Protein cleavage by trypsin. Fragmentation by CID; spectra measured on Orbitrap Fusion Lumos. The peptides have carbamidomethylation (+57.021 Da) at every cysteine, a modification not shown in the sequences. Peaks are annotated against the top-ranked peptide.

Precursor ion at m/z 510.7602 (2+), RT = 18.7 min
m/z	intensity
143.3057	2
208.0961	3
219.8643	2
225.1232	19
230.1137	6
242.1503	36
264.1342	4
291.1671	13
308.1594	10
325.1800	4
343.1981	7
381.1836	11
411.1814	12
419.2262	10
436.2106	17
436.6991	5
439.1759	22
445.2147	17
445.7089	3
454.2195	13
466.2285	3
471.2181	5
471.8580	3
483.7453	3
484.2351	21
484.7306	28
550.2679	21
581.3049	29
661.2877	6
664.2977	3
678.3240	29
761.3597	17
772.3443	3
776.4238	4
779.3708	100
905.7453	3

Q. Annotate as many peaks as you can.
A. 225.1232 [b2-NH3], 230.1137 [internal-QT], 242.1503 [b2], 291.1671 [y3], 343.1981 [b3], 381.1836 [y7-H2O^2+], 419.2262 [y4], 445.2147 [y8-H2O^2+], 445.7089 [y8-NH3^2+], 454.2195 [y8^2+], 550.2679 [y5], 678.3240 [y6], 761.3597 [y7-H2O], 779.3708 [y7]

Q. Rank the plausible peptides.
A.
  IQTQMQSGK 99%

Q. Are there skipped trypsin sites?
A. It has none.

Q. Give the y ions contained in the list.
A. y3, y4, y5, y6, y7 and y8.

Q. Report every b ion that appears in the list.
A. b2 and b3.

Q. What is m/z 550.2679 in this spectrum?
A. m/z 550.2679 is due to y5, that is, the last 5 residues (MQSGK), charge 1+.